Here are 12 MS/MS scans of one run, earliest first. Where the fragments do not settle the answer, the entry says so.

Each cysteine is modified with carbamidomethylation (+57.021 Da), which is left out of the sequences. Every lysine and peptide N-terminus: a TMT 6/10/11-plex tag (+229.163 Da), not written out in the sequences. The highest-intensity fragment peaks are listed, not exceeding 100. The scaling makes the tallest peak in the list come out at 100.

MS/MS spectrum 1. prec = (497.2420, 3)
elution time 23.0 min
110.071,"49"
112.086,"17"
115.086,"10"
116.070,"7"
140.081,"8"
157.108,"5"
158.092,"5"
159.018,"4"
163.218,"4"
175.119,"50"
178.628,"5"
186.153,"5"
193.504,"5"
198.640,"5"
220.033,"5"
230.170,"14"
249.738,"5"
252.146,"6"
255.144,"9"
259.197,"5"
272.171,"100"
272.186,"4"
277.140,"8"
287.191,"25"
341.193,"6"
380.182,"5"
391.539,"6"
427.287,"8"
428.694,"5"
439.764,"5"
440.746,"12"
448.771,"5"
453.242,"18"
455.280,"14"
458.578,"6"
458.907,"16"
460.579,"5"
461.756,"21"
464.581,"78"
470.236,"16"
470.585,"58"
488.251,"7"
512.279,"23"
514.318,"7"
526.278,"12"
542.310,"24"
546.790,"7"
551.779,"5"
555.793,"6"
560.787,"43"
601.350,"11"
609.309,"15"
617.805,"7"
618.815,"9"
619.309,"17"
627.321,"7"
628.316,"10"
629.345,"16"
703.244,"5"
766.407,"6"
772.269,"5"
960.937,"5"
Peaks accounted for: 175.119 = y1, 272.171 = y2, 287.191 = b1, 455.280 = b3, 542.310 = b4, 629.345 = b5, 766.407 = b6, 461.756 = b7(2+), 526.278 = b8(2+), 157.108 = y1-18, 158.092 = y1-17, 255.144 = y2-17, 341.193 = y3-98, 470.236 = y4-98, 453.242 = b7-17(2+), 560.787 = b9-98(2+), 609.309 = b10-98(2+), 259.197 = a1, 427.287 = a3, 514.318 = a4, 601.350 = a5, 464.581 = parent-98(3+), 110.071 = imm. H, 112.086 = imm. R-17, 230.170 = intact tag
Candidate sequences:
* GPASSHRES(+79.97)PR, confident

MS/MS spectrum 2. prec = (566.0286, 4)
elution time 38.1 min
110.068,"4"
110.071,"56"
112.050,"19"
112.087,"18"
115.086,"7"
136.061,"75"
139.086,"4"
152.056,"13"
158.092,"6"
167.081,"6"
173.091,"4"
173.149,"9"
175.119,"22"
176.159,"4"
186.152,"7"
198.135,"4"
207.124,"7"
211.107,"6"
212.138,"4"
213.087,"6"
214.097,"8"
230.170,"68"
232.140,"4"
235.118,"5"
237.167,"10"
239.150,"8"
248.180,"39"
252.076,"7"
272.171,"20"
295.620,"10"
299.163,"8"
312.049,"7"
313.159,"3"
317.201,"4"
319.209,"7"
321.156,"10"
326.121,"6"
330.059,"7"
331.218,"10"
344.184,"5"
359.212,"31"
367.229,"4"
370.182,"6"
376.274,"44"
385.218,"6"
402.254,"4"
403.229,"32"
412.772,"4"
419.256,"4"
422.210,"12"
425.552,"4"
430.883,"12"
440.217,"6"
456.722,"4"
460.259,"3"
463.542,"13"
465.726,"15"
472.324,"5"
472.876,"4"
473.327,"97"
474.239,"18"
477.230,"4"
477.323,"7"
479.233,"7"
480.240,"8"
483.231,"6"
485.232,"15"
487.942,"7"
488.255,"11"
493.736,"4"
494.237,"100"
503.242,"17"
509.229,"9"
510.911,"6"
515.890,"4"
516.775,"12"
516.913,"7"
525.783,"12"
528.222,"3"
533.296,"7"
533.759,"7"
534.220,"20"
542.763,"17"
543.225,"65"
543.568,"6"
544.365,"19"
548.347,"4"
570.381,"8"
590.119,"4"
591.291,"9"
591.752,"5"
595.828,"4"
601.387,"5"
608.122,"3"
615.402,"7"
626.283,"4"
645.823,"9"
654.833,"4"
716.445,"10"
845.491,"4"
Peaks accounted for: 376.274 = y1, 473.327 = y2, 237.167 = y2(2+), 544.365 = y3, 615.402 = y4, 716.445 = y5, 845.491 = y6, 359.212 = b1, 474.239 = b2, 344.184 = b4(2+), 543.225 = b8(2+), 591.752 = b9(2+), 472.876 = b11(3+), 515.890 = b12(3+), 422.210 = b6-98(2+), 465.726 = b7-98(2+), 494.237 = b8-98(2+), 534.220 = b8-18(2+), 542.763 = b9-98(2+), 591.291 = b10-98(2+), 331.218 = a1, 173.091 = int. TA, 207.124 = int. PH-28, 235.118 = int. PH, 110.071 = imm. H, 112.087 = imm. R-17, 230.170 = intact tag
Candidate sequences:
* EDGRSS(+79.97)SGPPHETAAPK, tentative
* EDGRS(+79.97)SSGPPHETAAPK, doubtful
* EDGRSSS(+79.97)GPPHETAAPK, doubtful

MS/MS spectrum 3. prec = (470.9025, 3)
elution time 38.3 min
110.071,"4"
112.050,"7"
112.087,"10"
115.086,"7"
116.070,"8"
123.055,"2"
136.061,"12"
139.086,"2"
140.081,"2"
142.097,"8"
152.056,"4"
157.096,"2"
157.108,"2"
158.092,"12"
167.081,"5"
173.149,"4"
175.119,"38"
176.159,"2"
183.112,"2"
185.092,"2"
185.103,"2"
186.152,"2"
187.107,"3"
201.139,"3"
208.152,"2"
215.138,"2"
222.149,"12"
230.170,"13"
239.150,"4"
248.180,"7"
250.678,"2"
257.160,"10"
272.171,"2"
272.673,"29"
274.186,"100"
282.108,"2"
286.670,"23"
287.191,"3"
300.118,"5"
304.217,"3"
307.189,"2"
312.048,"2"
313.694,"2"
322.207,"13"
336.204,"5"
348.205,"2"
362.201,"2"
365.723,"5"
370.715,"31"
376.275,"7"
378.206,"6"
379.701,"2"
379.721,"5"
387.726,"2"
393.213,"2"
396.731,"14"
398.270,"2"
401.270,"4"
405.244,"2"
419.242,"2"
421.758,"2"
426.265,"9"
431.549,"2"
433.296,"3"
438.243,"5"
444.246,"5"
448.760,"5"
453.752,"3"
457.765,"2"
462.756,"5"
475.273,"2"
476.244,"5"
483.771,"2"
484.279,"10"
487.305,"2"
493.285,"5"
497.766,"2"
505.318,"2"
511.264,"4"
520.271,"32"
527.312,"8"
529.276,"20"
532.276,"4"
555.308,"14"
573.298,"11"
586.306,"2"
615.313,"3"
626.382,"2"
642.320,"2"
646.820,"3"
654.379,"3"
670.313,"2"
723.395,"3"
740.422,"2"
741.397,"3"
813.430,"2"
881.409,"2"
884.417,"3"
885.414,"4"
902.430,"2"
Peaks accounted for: 175.119 = y1, 274.186 = y2, 476.244 = y4, 573.298 = y5, 287.191 = b1, 222.149 = b2(2+), 286.670 = b3(2+), 336.204 = b4(2+), 157.108 = y1-18, 158.092 = y1-17, 257.160 = y2-17, 642.320 = y6-98, 426.265 = b2-17, 555.308 = b3-17, 654.379 = b4-17, 740.422 = b5-98, 370.715 = b5-98(2+), 419.242 = b6-98(2+), 462.756 = b7-98(2+), 520.271 = b8-98(2+), 438.243 = parent-98(3+), 157.096 = int. PS-28, 167.081 = int. PS-18, 185.092 = int. PS, 282.108 = int. PSD-18, 300.118 = int. PSD, 112.087 = imm. R-17, 230.170 = intact tag
Candidate sequences:
* GREVS(+79.97)PSDVR, confident

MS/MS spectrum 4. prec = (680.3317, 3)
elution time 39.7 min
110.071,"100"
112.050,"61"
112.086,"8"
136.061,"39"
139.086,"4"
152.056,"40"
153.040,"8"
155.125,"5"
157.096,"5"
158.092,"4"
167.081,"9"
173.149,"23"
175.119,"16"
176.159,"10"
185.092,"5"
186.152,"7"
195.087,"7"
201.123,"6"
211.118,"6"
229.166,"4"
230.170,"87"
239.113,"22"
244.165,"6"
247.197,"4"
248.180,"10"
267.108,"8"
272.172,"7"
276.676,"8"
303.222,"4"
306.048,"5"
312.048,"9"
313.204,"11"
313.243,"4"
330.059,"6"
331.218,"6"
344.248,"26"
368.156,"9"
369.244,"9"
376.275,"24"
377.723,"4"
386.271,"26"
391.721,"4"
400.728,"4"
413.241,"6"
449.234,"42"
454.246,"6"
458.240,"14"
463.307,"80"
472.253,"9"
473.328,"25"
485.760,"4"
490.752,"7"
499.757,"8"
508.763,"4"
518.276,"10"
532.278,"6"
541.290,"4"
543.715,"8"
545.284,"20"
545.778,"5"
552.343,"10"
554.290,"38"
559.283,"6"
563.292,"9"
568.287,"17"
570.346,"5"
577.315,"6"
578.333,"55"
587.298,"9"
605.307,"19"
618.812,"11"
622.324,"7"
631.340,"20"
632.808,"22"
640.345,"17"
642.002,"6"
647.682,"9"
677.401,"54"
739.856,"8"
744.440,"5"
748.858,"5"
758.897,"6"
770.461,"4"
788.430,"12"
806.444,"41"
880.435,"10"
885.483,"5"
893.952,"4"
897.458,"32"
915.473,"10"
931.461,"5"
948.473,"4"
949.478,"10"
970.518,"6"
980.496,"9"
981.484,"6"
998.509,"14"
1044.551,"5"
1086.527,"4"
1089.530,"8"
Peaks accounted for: 376.275 = y1, 463.307 = y2, 578.333 = y3, 677.401 = y4, 806.444 = y5, 472.253 = y6(2+), 1044.551 = y7, 386.271 = b1, 788.430 = y5-18, 552.343 = b3-98, 276.676 = b3-98(2+), 391.721 = b5-98(2+), 897.458 = b6-98, 449.234 = b6-98(2+), 998.509 = b7-98, 499.757 = b7-98(2+), 568.287 = b8-98(2+), 632.808 = b9-98(2+), 739.856 = b11-98(2+), 622.324 = a3, 211.118 = int. TH-28, 239.113 = int. TH, 267.108 = int. HE, 368.156 = int. THE, 110.071 = imm. H, 112.086 = imm. R-17, 230.170 = intact tag
Candidate sequences:
* RPS(+79.97)TEDTHEVDSK, leaning
* RPST(+79.97)EDTHEVDSK, doubtful

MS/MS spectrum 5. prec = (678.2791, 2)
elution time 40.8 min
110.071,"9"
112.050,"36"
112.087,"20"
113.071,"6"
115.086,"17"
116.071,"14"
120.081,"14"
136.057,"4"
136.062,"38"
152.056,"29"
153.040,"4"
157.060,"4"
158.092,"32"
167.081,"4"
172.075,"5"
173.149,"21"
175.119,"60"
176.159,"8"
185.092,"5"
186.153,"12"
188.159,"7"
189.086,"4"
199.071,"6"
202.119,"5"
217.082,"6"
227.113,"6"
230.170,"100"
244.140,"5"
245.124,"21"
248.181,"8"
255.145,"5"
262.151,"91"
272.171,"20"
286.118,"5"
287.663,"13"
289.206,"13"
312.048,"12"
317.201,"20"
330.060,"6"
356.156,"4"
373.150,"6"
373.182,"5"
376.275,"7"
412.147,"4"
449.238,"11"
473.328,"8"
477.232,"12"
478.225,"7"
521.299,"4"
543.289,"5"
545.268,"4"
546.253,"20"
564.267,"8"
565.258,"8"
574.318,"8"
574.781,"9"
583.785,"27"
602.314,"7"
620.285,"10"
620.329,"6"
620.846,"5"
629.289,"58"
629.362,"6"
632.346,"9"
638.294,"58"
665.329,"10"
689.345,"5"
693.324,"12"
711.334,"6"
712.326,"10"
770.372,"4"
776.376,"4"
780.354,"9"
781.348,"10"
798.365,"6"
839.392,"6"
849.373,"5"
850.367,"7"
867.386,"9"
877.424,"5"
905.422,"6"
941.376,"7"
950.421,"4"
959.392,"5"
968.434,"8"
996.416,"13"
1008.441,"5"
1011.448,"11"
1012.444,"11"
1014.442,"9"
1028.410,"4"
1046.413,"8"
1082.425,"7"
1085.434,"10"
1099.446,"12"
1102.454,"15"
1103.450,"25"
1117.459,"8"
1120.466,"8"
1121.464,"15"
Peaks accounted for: 175.119 = y1, 262.151 = y2, 478.225 = y4, 565.258 = y5, 712.326 = y6, 317.201 = b1, 477.232 = b2, 158.092 = y1-17, 244.140 = y2-18, 245.124 = y2-17, 373.182 = y3-18, 781.348 = y7-98, 941.376 = y8-98, 546.253 = b3-98, 693.324 = b4-98, 780.354 = b5-98, 867.386 = b6-98, 289.206 = a1, 449.238 = a2, 629.289 = parent-98(2+), 112.087 = imm. R-17, 120.081 = imm. F, 230.170 = intact tag
Candidate sequences:
* SCS(+79.97)FSSESR, leaning
* SCSFS(+79.97)SESR, doubtful

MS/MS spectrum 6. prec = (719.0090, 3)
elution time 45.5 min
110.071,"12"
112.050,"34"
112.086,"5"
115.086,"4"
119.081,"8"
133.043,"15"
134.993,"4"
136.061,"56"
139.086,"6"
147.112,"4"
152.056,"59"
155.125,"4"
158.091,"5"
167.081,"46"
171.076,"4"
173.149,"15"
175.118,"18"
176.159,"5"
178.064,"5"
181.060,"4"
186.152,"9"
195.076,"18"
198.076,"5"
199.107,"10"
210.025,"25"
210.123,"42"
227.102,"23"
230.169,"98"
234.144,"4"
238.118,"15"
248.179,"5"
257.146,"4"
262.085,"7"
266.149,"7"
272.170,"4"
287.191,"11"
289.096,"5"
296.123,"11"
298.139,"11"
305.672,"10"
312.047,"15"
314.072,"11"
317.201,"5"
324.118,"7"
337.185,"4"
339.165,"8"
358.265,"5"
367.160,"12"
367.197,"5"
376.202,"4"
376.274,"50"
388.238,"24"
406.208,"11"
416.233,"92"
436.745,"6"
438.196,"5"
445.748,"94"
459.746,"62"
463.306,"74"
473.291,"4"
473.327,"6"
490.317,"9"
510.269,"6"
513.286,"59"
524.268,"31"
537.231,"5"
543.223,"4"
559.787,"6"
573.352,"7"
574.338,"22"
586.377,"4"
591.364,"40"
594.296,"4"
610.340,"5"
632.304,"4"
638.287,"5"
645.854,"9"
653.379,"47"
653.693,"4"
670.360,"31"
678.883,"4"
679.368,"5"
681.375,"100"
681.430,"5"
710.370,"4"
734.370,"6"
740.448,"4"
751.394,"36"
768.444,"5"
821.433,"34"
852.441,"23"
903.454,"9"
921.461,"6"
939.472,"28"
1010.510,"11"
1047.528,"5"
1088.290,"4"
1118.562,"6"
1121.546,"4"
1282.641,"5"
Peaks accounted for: 376.274 = y1, 463.306 = y2, 591.364 = y3, 751.394 = y4, 376.202 = y4(2+), 852.441 = y5, 939.472 = y6, 1010.510 = y7, 287.191 = b1, 416.233 = b2, 513.286 = b3, 610.340 = b4, 681.375 = b5, 358.265 = y1-18, 573.352 = y3-18, 574.338 = y3-17, 734.370 = y4-17, 367.197 = y4-18(2+), 921.461 = y6-18, 1121.546 = y8-18, 821.433 = b7-98, 1047.528 = b9-98, 1118.562 = b10-98, 388.238 = a2, 653.379 = a5, 266.149 = int. PPA, 298.139 = int. PEA, 337.185 = int. PPAA, 133.043 = imm. C(cam), 230.169 = intact tag
Candidate sequences:
* GEPPAAS(+79.97)PEASTCQSK, confident

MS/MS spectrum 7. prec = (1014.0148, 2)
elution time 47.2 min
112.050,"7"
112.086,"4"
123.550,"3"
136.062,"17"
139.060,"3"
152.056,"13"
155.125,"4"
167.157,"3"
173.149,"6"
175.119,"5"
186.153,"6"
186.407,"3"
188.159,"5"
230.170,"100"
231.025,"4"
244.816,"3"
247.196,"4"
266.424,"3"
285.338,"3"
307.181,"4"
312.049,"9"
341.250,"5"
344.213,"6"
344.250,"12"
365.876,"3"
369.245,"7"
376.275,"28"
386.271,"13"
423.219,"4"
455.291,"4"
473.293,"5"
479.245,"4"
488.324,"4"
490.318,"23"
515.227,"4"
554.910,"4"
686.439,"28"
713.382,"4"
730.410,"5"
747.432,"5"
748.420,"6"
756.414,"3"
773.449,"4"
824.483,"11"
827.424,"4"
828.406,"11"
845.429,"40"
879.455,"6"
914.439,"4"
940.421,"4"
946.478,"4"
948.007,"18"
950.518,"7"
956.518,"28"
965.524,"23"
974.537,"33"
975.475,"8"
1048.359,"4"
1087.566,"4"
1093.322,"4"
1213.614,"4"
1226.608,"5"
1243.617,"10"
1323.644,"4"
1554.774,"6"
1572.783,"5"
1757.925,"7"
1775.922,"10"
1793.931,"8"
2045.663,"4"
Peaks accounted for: 376.275 = y1, 490.318 = y2, 686.439 = y4, 386.271 = b1, 730.410 = b4, 845.429 = b5, 1087.566 = b7, 473.293 = y2-17, 455.291 = b2-18, 713.382 = b4-17, 827.424 = b5-18, 828.406 = b5-17, 1243.617 = b9-98, 112.086 = imm. R-17, 230.170 = intact tag
Candidate sequences:
* RSQEDEISS(+79.97)PVNK, leaning
* RSQEDEIS(+79.97)SPVNK, doubtful

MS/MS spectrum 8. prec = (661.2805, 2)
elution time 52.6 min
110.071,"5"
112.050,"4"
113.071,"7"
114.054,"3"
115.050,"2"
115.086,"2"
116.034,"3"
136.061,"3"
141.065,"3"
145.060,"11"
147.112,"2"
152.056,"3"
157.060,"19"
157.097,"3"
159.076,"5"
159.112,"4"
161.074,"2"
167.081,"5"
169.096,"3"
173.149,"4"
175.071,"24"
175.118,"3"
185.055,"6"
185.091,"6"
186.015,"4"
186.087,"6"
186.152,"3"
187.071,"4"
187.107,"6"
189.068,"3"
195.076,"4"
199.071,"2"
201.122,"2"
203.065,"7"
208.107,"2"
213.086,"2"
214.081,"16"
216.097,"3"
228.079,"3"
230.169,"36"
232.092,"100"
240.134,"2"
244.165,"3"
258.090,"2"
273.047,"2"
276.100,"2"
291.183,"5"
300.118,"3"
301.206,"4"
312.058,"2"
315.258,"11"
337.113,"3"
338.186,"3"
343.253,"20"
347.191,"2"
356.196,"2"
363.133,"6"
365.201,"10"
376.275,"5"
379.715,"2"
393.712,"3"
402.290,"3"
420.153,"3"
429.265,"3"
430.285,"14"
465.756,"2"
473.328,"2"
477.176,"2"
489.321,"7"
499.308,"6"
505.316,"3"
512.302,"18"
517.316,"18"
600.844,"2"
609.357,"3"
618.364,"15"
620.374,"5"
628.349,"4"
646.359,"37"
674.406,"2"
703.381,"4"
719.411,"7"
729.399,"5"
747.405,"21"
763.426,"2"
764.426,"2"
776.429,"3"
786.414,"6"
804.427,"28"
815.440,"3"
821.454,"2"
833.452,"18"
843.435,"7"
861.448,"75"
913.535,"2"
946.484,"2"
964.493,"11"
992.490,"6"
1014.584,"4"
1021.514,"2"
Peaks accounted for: 186.015 = y1, 273.047 = y2, 343.253 = b1, 430.285 = b2, 517.316 = b3, 646.359 = b4, 747.405 = b5, 804.427 = b6, 861.448 = b7, 992.490 = b8, 175.071 = y2-98, 232.092 = y3-98, 312.058 = y3-18, 363.133 = y4-98, 420.153 = y5-98, 477.176 = y6-98, 499.308 = b3-18, 628.349 = b4-18, 729.399 = b5-18, 786.414 = b6-18, 843.435 = b7-18, 315.258 = a1, 402.290 = a2, 489.321 = a3, 618.364 = a4, 719.411 = a5, 776.429 = a6, 833.452 = a7, 964.493 = a8, 115.050 = int. GG, 141.065 = int. TG-18, 145.060 = int. GS, 159.076 = int. TG, 161.074 = int. GM-28, 189.068 = int. GM, 216.097 = int. TGG, 258.090 = int. MGS-18, 276.100 = int. MGS, 230.169 = intact tag
Candidate sequences:
* LSSETGGMGSS(+79.97), leaning
* LSSETGGMGS(+79.97)S, doubtful

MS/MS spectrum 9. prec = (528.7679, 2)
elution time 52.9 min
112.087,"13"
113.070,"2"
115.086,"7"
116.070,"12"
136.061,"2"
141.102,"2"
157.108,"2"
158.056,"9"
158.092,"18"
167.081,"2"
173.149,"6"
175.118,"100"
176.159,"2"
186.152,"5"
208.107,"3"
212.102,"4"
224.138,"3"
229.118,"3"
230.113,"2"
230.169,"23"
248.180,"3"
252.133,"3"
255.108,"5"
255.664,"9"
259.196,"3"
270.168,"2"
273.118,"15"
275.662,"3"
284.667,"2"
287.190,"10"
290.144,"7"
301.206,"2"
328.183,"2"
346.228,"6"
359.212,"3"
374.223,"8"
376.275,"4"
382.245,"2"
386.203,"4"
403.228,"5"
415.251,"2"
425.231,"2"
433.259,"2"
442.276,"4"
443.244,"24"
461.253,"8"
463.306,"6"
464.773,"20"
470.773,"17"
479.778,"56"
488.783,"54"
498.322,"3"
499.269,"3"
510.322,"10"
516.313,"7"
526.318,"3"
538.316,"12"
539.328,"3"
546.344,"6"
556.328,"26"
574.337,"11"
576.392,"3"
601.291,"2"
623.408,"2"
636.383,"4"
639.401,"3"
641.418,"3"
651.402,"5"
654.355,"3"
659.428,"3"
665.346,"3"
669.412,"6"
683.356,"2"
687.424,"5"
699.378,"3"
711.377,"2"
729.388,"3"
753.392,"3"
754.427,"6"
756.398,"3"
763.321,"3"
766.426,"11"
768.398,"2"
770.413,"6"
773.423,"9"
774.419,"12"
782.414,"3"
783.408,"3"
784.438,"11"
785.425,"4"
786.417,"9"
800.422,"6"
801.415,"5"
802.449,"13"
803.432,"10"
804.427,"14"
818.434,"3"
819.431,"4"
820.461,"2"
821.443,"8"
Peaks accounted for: 175.118 = y1, 290.144 = y2, 403.228 = y3, 516.313 = y4, 287.190 = b1, 374.223 = b2, 157.108 = y1-18, 158.092 = y1-17, 273.118 = y2-17, 386.203 = y3-17, 443.244 = b3-98, 556.328 = b4-98, 669.412 = b5-98, 784.438 = b6-98, 259.196 = a1, 346.228 = a2, 479.778 = parent-98(2+), 112.087 = imm. R-17, 230.169 = intact tag
Candidate sequences:
* GSS(+79.97)LLDR, fairly confident

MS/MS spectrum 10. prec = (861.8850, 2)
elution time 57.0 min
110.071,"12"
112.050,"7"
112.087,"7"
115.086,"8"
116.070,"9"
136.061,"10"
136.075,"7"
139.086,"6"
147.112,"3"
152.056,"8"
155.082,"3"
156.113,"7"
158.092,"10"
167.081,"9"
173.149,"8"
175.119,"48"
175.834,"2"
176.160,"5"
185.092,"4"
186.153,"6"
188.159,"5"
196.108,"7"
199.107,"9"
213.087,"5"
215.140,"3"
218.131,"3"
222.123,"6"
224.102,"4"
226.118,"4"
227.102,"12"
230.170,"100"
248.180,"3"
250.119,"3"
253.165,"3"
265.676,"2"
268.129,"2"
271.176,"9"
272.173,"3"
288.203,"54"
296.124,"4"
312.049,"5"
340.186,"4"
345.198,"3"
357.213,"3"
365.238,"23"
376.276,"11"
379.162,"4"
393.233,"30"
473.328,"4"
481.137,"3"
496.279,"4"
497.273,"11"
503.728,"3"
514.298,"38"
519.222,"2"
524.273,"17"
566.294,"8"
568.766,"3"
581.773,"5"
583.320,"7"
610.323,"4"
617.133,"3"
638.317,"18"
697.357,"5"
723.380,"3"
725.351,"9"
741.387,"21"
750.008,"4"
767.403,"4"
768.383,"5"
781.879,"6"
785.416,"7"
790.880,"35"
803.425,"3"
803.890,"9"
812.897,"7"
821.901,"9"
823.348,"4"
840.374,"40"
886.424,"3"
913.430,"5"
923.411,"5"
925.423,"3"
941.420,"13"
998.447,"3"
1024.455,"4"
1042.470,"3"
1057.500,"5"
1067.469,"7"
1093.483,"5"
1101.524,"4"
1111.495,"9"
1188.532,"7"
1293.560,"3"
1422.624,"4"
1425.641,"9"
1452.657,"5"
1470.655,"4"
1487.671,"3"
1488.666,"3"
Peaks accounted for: 175.119 = y1, 288.203 = y2, 514.298 = y4, 393.233 = b1, 524.273 = b2, 638.317 = b3, 725.351 = b4, 840.374 = b5, 941.420 = b6, 1042.470 = b7, 158.092 = y1-17, 271.176 = y2-17, 497.273 = y4-17, 583.320 = y5-98, 785.416 = y7-98, 1101.524 = y10-98, 823.348 = b5-17, 923.411 = b6-18, 1024.455 = b7-18, 1111.495 = b8-98, 365.238 = a1, 496.279 = a2, 610.323 = a3, 697.357 = a4, 913.430 = a6, 812.897 = parent-98(2+), 199.107 = int. PE-28, 227.102 = int. PE, 340.186 = int. PEL, 112.087 = imm. R-17, 136.075 = imm. Y, 230.170 = intact tag
Candidate sequences:
* YMNSDTTS(+79.97)PELR, confident

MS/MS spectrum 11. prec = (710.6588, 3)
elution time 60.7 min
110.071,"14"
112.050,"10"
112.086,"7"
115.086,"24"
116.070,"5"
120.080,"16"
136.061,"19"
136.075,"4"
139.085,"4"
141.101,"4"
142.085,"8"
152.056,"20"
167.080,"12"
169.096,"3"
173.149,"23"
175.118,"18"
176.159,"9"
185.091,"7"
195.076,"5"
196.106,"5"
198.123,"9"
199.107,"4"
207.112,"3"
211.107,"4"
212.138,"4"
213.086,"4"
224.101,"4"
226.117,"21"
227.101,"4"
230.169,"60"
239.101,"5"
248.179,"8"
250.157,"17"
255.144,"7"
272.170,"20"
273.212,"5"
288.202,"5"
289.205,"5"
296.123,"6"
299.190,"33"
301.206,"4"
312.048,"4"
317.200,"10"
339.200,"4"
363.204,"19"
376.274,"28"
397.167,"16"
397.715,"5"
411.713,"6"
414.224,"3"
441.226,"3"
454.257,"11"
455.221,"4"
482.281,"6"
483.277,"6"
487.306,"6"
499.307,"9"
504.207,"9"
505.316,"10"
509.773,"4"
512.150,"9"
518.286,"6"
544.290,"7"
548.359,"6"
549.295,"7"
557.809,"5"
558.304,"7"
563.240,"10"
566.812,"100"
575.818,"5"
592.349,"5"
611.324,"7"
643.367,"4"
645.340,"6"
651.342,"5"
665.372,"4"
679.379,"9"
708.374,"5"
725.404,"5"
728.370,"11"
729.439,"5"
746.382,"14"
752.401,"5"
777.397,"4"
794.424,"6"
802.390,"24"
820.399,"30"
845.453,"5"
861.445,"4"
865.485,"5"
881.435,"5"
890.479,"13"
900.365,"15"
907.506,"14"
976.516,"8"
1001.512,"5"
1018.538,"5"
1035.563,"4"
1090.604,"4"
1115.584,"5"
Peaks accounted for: 175.118 = y1, 272.170 = y2, 499.307 = y4, 250.157 = y4(2+), 725.404 = y6, 363.204 = y6(2+), 397.167 = b1, 900.365 = b6, 255.144 = y2-17, 482.281 = y4-17, 611.324 = y5-17, 708.374 = y6-17, 794.424 = y7-98, 397.715 = y7-98(2+), 907.506 = y8-98, 454.257 = y8-98(2+), 1035.563 = y9-98, 518.286 = y9-98(2+), 566.812 = y10-98(2+), 483.277 = b3-98, 563.240 = b3-18, 802.390 = b6-98, 339.200 = int. PQL, 504.207 = int. PSFGD, 112.086 = imm. R-17, 120.080 = imm. F, 230.169 = intact tag
Candidate sequences:
* S(+79.97)PSFGDPQLS(+79.97)PEARPR, fairly confident
* SPS(+79.97)FGDPQLS(+79.97)PEARPR, doubtful

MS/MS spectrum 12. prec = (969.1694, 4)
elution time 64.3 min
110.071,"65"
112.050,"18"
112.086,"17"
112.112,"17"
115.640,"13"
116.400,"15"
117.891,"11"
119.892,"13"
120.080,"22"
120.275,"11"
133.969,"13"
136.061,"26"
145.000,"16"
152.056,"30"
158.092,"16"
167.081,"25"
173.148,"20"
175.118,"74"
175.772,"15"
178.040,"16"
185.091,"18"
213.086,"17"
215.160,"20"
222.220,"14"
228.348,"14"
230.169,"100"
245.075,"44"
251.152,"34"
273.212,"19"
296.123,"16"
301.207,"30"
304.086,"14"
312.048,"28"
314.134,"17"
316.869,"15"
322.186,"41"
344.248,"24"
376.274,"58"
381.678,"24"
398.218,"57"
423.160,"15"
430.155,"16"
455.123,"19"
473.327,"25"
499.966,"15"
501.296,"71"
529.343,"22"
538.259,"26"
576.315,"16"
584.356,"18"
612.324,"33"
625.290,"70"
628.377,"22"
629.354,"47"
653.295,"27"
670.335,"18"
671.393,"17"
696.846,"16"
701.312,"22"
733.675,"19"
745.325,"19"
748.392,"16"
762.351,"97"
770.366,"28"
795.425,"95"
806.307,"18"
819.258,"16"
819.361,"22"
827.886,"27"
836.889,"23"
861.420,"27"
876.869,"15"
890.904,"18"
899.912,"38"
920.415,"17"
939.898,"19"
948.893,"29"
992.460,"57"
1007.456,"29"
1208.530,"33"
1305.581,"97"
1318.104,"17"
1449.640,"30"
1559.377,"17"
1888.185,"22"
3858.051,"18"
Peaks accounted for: 175.118 = y1, 322.186 = y2, 538.259 = y4, 625.290 = y5, 762.351 = y6, 381.678 = y6(2+), 861.420 = y7, 992.460 = y8, 1208.530 = y10, 1305.581 = y11, 653.295 = y11(2+), 1449.640 = y13, 939.898 = y17(2+), 501.296 = b2, 251.152 = b2(2+), 629.354 = b3, 819.361 = b12(2+), 876.869 = b13(2+), 948.893 = b15(2+), 158.092 = y1-17, 745.325 = y6-17, 612.324 = b3-17, 795.425 = b5-98, 398.218 = b5-98(2+), 670.335 = b10-98(2+), 770.366 = b12-98(2+), 827.886 = b13-98(2+), 899.912 = b15-98(2+), 167.081 = int. SP-18, 185.091 = int. SP, 245.075 = int. ED, 296.123 = int. PSE-18, 314.134 = int. PSE, 430.155 = int. DEGQ, 110.071 = imm. H, 112.086 = imm. R-17, 120.080 = imm. F, 230.169 = intact tag
Candidate sequences:
* RDQPS(+79.97)PCLSSAEDSGVDEGQGSPSEMVHSSEFR, confident

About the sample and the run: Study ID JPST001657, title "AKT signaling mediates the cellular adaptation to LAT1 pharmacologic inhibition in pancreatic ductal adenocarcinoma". The origin of the sample is Homo sapiens. The study asks how pancreatic cancer cells adapt to pharmacologic inhibition of the amino acid transporter LAT1. MIA PaCa-2 cells were treated with the LAT1 inhibitor JPH203, and a second experiment combined it with the AKT inhibitor MK-2206. Each experiment is one TMT-multiplexed set: the phosphoproteomics set was enriched by IMAC and run as several fractions, and the combination set was run as two runs. The digestion used trypsin. Run on Q Exactive.